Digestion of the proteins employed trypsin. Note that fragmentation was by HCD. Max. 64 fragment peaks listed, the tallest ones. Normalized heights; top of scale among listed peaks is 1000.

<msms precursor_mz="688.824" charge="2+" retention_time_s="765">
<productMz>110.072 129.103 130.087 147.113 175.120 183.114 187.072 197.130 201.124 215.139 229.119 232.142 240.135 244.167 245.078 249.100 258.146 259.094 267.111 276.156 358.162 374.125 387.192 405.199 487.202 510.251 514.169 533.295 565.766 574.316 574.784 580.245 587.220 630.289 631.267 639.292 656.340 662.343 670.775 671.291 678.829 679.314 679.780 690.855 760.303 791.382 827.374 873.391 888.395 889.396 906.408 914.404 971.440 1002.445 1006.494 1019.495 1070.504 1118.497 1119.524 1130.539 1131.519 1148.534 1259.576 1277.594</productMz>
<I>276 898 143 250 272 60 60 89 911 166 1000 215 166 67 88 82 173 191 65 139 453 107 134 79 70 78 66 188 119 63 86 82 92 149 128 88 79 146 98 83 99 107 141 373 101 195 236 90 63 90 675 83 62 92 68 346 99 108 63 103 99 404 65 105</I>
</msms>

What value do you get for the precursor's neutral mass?
1375.633 Da, the result of (m/z minus 1.00728) times 2.

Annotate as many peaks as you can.
mz,ion
129.10,y1-H2O
130.09,y1-NH3
147.11,y1
201.12,a2
229.12,b2
245.08,internal DE
258.15,y2-H2O
259.09,internal EE
276.16,y2
358.16,b3
387.19,y3-H2O
405.20,y3
487.20,internal EEID
510.25,y8^2
533.30,y4
565.77,y9-H2O^2
630.29,y10-H2O^2
639.29,y10^2
662.34,y5
791.38,y6
888.40,y7-H2O
906.41,y7
1019.50,y8
1131.52,y9-NH3
1148.53,y9
1259.58,y10-H2O

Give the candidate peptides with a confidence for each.
VEEIDEEKEEK
Estimated confidence: 0.99

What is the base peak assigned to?
m/z 229.119 is due to b2, that is, the first 2 residues (VE), charge 1+.